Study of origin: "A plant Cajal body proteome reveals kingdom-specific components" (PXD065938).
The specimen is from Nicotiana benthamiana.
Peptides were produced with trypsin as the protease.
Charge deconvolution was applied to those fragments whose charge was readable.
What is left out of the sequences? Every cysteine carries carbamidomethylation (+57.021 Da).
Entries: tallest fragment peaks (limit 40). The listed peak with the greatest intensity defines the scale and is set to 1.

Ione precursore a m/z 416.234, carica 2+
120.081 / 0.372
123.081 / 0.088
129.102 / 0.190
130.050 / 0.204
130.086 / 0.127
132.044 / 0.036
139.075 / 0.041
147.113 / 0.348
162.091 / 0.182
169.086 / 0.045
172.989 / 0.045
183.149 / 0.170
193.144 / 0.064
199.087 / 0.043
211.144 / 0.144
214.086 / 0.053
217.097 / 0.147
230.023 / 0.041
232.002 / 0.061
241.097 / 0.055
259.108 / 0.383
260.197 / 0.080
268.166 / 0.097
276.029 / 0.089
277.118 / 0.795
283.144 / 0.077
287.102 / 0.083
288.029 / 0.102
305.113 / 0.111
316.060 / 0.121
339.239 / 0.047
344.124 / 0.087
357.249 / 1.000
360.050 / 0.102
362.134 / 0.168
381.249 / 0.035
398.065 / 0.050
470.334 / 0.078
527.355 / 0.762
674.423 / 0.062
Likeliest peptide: [+42.0106]-DFGLPLK, 85%; none of these, 15%
Formula: C40H62N8O11
Monoisotopic mass: 830.4538 Da
Intensity explained: 73%
Cleavages seen: 6 of 6
Fragment matches:
357.249	y(3)
277.118	a(2)
527.355	y(5)
120.081	immonium F
147.113	y(1)
130.050	a(1)
129.102	y(1)-H2O
183.149	int LP-CO
362.134	b(3)
211.144	int LP
130.086	y(1)-NH3
305.113	b(2)
268.166	int GLP
344.124	b(3)-H2O
287.102	b(2)-H2O
260.197	y(2)
470.334	y(4)
674.423	y(6)
339.239	y(3)-H2O
381.249	int GLPL